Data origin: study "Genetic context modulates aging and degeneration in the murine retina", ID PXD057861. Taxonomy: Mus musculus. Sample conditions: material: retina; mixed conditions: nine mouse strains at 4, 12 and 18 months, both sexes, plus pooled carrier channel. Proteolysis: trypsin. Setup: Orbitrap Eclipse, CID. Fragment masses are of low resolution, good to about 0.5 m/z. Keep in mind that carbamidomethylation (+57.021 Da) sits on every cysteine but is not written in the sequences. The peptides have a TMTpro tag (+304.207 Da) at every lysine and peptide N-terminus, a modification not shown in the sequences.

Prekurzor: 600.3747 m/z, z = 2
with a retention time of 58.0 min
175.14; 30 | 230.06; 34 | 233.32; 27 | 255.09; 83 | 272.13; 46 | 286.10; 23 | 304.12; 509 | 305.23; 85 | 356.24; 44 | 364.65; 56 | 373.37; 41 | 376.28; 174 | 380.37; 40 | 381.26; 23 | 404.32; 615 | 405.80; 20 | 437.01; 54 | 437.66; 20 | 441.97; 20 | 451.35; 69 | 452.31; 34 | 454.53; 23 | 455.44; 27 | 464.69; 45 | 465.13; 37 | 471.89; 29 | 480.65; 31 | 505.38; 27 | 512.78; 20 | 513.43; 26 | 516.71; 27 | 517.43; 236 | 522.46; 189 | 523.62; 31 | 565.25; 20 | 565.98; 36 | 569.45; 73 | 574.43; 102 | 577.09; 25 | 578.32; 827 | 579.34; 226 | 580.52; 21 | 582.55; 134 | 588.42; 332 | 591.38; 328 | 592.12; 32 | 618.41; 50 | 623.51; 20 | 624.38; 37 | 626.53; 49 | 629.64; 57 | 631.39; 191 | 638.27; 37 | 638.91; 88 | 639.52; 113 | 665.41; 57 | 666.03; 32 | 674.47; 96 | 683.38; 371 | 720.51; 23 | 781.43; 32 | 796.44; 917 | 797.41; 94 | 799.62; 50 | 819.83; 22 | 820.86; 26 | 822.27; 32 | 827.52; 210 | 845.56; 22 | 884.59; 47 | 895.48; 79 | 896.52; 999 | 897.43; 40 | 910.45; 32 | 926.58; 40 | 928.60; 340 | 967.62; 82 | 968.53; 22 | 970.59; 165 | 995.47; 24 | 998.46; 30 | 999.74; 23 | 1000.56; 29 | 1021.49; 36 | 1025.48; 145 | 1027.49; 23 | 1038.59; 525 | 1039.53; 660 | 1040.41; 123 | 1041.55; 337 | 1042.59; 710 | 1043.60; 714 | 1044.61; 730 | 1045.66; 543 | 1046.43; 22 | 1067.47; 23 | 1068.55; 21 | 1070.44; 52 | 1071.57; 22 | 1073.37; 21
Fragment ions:
- 175.14: y1
- 272.13: y2
- 683.38: y7
- 796.44: y8
- 404.32: b1
- 517.43: b2
- 574.43: b3
- 631.39: b4
- 827.52: b6
- 928.60: b7
- 1025.48: b8
- 255.09: y2-NH3
- 665.41: y7-H2O
- 376.28: a1
- 591.38: precursor-H2O++
- 797.41: y8 isotope
Candidates, best first:
* VIGGPVTPR (99%)
PTMs: only the fixed ones; Elemental formula: C48[13C]7H95N13[15N]2O14; Monoisotopic mass: 1198.7358 Da; Explained intensity: 28%; Backbone bonds with an ion: 7 of 8; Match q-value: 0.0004; From protein: Retinal rod rhodopsin-sensitive cGMP 3',5'-cyclic phosphodiesterase subunit gamma (Pde6g, P09174); Protein positions: 16-24; Residues the ladder does not order: P5-V6